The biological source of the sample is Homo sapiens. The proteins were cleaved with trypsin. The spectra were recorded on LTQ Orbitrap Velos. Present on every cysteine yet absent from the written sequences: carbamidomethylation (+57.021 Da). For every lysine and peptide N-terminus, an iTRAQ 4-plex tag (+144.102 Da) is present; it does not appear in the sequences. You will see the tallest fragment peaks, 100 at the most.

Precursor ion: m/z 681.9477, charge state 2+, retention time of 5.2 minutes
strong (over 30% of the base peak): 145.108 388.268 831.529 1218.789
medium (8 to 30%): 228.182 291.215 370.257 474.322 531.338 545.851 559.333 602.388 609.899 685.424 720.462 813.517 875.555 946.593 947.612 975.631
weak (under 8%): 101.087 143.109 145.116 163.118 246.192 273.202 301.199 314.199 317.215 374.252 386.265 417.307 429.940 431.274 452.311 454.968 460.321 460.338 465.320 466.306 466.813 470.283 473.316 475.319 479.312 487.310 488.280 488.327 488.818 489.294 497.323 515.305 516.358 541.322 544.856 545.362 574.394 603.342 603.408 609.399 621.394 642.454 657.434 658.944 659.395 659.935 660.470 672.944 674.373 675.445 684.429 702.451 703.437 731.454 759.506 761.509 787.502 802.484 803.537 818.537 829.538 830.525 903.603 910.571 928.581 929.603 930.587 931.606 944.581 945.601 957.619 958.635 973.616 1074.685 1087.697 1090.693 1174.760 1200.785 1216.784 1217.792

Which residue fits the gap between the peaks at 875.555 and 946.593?
With a residue mass of 71.037, alanine (A) matches the gap of 71.038.

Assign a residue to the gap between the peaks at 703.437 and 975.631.
Gap of 272.194 observed, consistent with residue mass 272.197 for lysine (K) with an iTRAQ 4-plex tag.

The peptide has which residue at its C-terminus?
It is lysine (K).

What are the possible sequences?
1) KAGGTKPK [confident]

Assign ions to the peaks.
145.108: cleaved tag, 273.202: y1-H2O, 291.215: y1, 370.257: y2-H2O, 388.268: y2, 417.307: b1, 431.274: int GTK, 479.312: b6-H2O^2+, 488.327: b6^2+, 545.362: b3, 574.394: a4, 602.388: b4, 642.454: y3-H2O, 660.470: y3, 672.944: parent-H2O^2+, 685.424: b5-H2O, 703.437: b5, 761.509: y4, 818.537: y5, 875.555: y6, 928.581: y7-H2O, 946.593: y7, 957.619: b6-H2O, 975.631: b6

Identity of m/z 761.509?
That peak, m/z 761.509, is y4: the last 4 residues (TKPK), charge 1+.

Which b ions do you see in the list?
b1, b3, b4, b5 and b6.

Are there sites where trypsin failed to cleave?
1, after K1.

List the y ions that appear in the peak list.
y1, y2, y3, y4, y5, y6 and y7.